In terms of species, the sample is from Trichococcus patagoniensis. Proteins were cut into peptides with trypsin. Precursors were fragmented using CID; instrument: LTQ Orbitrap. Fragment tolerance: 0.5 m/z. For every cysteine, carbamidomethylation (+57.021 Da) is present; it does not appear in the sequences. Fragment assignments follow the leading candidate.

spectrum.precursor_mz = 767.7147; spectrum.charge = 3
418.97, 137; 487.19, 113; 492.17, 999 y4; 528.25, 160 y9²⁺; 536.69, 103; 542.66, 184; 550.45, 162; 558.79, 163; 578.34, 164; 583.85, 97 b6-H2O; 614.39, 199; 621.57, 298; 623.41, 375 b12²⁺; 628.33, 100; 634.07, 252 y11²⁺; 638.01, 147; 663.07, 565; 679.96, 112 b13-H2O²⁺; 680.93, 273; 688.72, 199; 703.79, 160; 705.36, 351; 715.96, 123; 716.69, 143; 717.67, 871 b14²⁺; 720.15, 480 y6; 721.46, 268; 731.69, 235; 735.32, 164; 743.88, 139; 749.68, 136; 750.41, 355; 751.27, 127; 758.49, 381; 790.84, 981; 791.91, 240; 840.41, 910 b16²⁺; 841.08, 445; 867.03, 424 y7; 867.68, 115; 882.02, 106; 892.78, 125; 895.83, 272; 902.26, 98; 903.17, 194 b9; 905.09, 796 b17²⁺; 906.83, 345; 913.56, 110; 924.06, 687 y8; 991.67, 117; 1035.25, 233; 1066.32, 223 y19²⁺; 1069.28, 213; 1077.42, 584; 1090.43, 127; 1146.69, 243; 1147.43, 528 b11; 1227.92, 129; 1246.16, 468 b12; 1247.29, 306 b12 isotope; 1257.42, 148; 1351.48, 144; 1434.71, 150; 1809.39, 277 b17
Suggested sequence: GLSESQATEMIVMGFVEPFTK
Confidence in the match: 99%
PTMs: none
Formula: C102H161N23O33S2
Monoisotopic mass: 2300.1069 Da
Error: +6.7 ppm
Explained intensity: 44%
Bonds covered: 10 of 20
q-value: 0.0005
Protein match: Iron-regulated ABC transporter membrane component SufB (C8U37_11210, A0A2T5IIW4)
Protein positions: 421-441
Protein's organism: Trichococcus patagoniensis